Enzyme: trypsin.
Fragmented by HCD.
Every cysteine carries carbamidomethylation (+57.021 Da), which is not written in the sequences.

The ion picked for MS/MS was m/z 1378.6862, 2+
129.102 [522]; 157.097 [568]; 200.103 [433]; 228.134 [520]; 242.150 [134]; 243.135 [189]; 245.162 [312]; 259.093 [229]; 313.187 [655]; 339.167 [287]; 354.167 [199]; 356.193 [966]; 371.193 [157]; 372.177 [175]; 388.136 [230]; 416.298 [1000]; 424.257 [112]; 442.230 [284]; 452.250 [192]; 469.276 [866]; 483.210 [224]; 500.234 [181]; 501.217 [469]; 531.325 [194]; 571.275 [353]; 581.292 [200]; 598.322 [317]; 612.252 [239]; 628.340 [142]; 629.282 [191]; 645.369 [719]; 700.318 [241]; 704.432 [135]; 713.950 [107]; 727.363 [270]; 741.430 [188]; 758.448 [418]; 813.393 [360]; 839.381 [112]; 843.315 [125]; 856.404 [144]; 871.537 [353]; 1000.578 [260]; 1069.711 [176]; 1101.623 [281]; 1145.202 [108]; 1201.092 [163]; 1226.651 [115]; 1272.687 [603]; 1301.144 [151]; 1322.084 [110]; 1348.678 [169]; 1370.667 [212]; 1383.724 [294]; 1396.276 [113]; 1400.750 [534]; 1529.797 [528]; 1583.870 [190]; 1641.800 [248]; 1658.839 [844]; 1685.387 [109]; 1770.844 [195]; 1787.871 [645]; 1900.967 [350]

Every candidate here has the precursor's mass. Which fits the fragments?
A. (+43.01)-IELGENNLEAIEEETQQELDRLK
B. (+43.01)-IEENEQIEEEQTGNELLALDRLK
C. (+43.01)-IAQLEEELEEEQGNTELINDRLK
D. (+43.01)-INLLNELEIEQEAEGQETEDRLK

Option C. Matched b and y ions by option: 3 for A, 3 for B, 21 for C and 3 for D.

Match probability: 0.99
Peak labels: y3 at 416.298 | b3 at 356.193 | b4 at 469.276 | y14 at 1658.839 | y5 at 645.369 | int AQL at 313.187 | y15 at 1787.871 | y11 at 1272.687 | b1 at 157.097 | y12 at 1400.750 | y13 at 1529.797 | a1 at 129.102 | b2 at 228.134 | int LEEE at 501.217 | int AQ at 200.103 | y6 at 758.448 | y7 at 871.537 | y16 at 1900.967 | b5 at 598.322 | y12-NH3 at 1383.724 | b3-NH3 at 339.167 | int AQLE at 442.230 | y9 at 1101.623 | b6 at 727.363 | y8 at 1000.578 | y14-NH3 at 1641.800 | int EEE at 388.136 | int EE at 259.093 | b5-NH3 at 581.292 | int LEE-H2O at 354.167 | y15-NH3 at 1770.844 | y4 at 531.325 | b4-NH3 at 452.250 | int LE at 243.135 | y6-NH3 at 741.430 | int QLEE at 500.234 | int LEE at 372.177 | y20++ at 1201.092 | int QLE at 371.193 | b7 at 856.404 | y5-NH3 at 628.340 | int QL at 242.150 | b7-NH3 at 839.381